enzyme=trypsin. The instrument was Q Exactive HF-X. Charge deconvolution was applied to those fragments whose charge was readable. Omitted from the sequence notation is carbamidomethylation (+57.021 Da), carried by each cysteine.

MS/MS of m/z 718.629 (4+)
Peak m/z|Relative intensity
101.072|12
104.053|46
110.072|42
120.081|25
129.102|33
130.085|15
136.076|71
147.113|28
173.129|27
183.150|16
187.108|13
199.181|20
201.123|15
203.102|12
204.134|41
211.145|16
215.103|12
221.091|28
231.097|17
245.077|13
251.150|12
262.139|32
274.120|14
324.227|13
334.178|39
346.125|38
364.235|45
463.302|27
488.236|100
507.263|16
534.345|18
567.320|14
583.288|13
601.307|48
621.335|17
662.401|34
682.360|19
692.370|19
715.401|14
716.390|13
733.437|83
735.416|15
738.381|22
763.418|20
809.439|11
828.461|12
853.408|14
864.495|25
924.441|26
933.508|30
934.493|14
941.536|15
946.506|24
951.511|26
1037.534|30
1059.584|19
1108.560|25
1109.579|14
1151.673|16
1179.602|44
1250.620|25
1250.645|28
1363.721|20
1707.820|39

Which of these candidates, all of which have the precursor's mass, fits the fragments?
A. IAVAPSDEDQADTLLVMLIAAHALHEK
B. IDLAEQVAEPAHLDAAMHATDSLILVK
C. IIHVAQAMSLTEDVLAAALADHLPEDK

Final answer: C, IIHVAQAMSLTEDVLAAALADHLPEDK.

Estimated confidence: secure
Ion assignments: y(1) = 147.113 | y(2) = 262.139 | y(4) = 488.236 | y(6) = 738.381 | y(7) = 853.408 | y(8) = 924.441 | y(9) = 1037.534 | y(10) = 1108.560 | y(11) = 1179.602 | y(12) = 1250.645 | y(13) = 1363.721 | y(13)++ = 682.360 | b(3) = 364.235 | b(4) = 463.302 | b(5) = 534.345 | b(6) = 662.401 | b(7) = 733.437 | b(9) = 951.511 | y(1)-H2O = 129.102 | y(1)-NH3 = 130.085 | b(9)-H2O = 933.508 | b(9)-NH3 = 934.493 | a(2) = 199.181 | internal SL-CO = 173.129 | internal LP-CO = 183.150 | internal DV-CO = 187.108 | internal SL = 201.123 | internal TE-CO = 203.102 | internal LP = 211.145 | internal DV = 215.103 | internal TE = 231.097 | internal ED = 245.077 | internal IH = 251.150 | internal TED = 346.125 | immonium Q = 101.072 | immonium M = 104.053 | immonium H = 110.072